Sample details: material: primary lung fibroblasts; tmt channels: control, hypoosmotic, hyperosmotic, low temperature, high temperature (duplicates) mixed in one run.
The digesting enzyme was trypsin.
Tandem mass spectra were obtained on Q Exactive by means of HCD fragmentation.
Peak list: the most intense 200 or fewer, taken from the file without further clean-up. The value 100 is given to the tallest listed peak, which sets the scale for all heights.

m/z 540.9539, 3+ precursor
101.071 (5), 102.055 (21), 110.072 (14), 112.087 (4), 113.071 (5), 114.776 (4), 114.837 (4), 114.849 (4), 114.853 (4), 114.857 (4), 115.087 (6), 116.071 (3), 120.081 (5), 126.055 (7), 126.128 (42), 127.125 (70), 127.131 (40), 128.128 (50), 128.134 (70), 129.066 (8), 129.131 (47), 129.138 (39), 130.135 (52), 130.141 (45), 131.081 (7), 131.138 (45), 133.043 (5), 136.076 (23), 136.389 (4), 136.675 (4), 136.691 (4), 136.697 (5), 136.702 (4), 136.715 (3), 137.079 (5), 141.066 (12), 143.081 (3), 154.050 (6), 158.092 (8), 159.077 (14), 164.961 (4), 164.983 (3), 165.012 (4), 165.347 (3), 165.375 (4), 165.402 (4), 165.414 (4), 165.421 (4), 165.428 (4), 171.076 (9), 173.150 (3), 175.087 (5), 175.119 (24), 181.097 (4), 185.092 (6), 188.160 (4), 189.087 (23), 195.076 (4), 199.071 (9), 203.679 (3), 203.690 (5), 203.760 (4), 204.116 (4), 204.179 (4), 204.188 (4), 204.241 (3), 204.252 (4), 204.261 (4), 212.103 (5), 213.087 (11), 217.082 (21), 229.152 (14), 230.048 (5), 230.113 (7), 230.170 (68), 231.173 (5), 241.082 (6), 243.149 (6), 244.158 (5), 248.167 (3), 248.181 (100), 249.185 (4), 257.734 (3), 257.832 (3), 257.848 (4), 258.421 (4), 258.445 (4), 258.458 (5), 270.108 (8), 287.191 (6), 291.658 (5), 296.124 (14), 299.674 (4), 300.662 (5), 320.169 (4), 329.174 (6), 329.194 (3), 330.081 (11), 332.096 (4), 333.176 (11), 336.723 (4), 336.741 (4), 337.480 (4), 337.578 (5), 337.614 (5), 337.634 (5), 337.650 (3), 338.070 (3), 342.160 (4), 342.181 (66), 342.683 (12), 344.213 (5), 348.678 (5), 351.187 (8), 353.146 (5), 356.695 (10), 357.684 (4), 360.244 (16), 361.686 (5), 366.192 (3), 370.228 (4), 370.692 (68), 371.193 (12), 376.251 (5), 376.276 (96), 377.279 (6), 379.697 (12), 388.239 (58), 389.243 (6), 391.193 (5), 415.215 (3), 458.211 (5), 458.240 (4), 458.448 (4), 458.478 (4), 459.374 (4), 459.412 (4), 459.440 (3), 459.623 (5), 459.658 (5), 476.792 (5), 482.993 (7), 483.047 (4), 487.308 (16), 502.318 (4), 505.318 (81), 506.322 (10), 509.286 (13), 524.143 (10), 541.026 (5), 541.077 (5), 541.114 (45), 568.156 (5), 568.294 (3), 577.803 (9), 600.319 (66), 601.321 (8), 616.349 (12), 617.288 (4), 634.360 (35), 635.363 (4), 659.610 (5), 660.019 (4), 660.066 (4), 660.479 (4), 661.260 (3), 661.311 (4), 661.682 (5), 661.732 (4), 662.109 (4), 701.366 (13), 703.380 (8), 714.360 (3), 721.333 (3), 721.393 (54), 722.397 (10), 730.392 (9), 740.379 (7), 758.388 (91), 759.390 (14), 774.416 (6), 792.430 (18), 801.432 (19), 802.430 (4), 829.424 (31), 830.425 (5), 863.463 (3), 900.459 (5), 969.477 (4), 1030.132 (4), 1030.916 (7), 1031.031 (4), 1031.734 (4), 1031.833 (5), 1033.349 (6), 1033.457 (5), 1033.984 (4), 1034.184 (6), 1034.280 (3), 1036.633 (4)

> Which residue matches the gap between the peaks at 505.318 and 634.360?
For a gap of 129.042, the match is glutamate (E), with residue mass 129.043.

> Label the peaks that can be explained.
376.276 (y1); 505.318 (y2); 634.360 (y3); 721.393 (y4); 792.430 (y5); 863.463 (y6); 287.191 (b1); 388.239 (b2); 600.319 (b4); 701.366 (b5); 758.388 (b6); 829.424 (b7); 900.459 (b8); 487.308 (y2-H2O); 244.158 (y2-H2O++); 616.349 (y3-H2O); 703.380 (y4-H2O); 774.416 (y5-H2O); 370.228 (b2-H2O); 740.379 (b6-H2O); 969.477 (b9-H2O); 360.244 (a2); 730.392 (a6); 801.432 (a7); 101.071 (int(GA-CO)); 115.087 (int(AA-CO)); 129.066 (int(GA)); 131.081 (int(TG-CO)); 141.066 (int(TG-H2O)); 143.081 (int(AA)); 159.077 (int(TG)); 185.092 (int(PD-CO)); 189.087 (int(DT-CO)); 199.071 (int(DT-H2O)); 212.103 (int(TGA-H2O)); 213.087 (int(PD)); 217.082 (int(DT)); 230.113 (int(TGA)); 102.055 (immonium E); 230.170 (cleaved tag); 126.128 (reporter ion); 127.125 (reporter ion); 127.131 (reporter ion); 128.128 (reporter ion); 128.134 (reporter ion); 129.131 (reporter ion); 129.138 (reporter ion); 130.135 (reporter ion); 130.141 (reporter ion); 131.138 (reporter ion); 231.173 (cleaved tag 13C); 377.279 (y1 13C); 389.243 (b2 13C); 506.322 (y2 13C); 601.321 (b4 13C); 635.363 (y3 13C); 722.397 (y4 13C); 759.390 (b6 13C); 802.430 (a7 13C); 830.425 (b7 13C)

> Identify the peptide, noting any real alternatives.
(tmt)-GTPDTGAASEEK(tmt) [0.99]

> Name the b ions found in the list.
b1, b2, b4, b5, b6, b7 and b8.

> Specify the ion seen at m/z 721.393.
m/z 721.393 is y4: the last 4 residues (SEEK), charge 1+.

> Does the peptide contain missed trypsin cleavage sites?
Missed cleavages: none.